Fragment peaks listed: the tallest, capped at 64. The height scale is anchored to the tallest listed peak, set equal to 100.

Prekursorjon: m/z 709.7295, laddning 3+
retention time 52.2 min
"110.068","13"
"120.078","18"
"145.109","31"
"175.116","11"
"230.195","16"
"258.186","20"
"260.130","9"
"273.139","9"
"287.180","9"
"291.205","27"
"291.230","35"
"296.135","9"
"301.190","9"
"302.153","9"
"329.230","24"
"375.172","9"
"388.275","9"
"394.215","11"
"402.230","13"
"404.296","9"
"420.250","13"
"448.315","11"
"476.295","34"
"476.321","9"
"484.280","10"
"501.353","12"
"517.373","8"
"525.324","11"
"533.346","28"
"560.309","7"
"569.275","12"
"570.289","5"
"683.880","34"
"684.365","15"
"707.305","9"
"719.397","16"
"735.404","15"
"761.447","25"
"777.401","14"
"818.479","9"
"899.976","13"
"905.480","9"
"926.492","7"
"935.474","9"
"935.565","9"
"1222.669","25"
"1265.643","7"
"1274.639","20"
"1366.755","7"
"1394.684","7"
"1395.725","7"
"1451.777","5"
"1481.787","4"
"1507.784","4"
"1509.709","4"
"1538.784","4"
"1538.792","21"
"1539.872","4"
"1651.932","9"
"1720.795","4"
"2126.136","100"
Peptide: (+144.10)-IAFIGDGPYK(+144.10)EDLEK(+144.10)
Match confidence: firm
PTMs: an iTRAQ 4-plex tag on the N-terminus, an iTRAQ 4-plex tag on K10 and an iTRAQ 4-plex tag on K15
Calculated monoisotopic mass: 2126.1625 Da
Intensity explained: 30%
Backbone bonds with an ion: 8 of 14
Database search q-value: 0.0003
Order taken from the database: I1-A2, G7-K10, E11-D12, E14-K15
Peak annotations:
"110.068","13" (?)
"120.078","18" (F immonium)
"145.109","31" (tag ion)
"175.116","11" (?)
"230.195","16" (a1)
"258.186","20" (?)
"260.130","9" (?)
"273.139","9" (?)
"287.180","9" (?)
"291.205","27" (?)
"291.230","35" (?)
"296.135","9" (?)
"301.190","9" (?)
"302.153","9" (?)
"329.230","24" (b2)
"375.172","9" (?)
"388.275","9" (?)
"394.215","11" (?)
"402.230","13" (?)
"404.296","9" (?)
"420.250","13" (y2)
"448.315","11" (?)
"476.295","34" (b3)
"476.321","9" (?)
"484.280","10" (?)
"501.353","12" (?)
"517.373","8" (?)
"525.324","11" (?)
"533.346","28" (y3)
"560.309","7" (?)
"569.275","12" (?)
"570.289","5" (?)
"683.880","34" (y9 2+)
"684.365","15" (?)
"707.305","9" (?)
"719.397","16" (?)
"735.404","15" (?)
"761.447","25" (?)
"777.401","14" (y5)
"818.479","9" (?)
"899.976","13" (y13 2+)
"905.480","9" (?)
"926.492","7" (y14-H2O 2+)
"935.474","9" (?)
"935.565","9" (?)
"1222.669","25" (?)
"1265.643","7" (?)
"1274.639","20" (?)
"1366.755","7" (y9)
"1394.684","7" (?)
"1395.725","7" (?)
"1451.777","5" (?)
"1481.787","4" (y10)
"1507.784","4" (?)
"1509.709","4" (?)
"1538.784","4" (?)
"1538.792","21" (y11)
"1539.872","4" (?)
"1651.932","9" (?)
"1720.795","4" (?)
"2126.136","100" (?)

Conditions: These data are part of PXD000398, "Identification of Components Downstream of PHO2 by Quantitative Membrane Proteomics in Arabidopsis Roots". Sample origin: Arabidopsis thaliana. Sample details: material: root; fraction: SCX fraction 48. Digestion of the proteins employed trypsin. Spectrometer: TripleTOF 5600.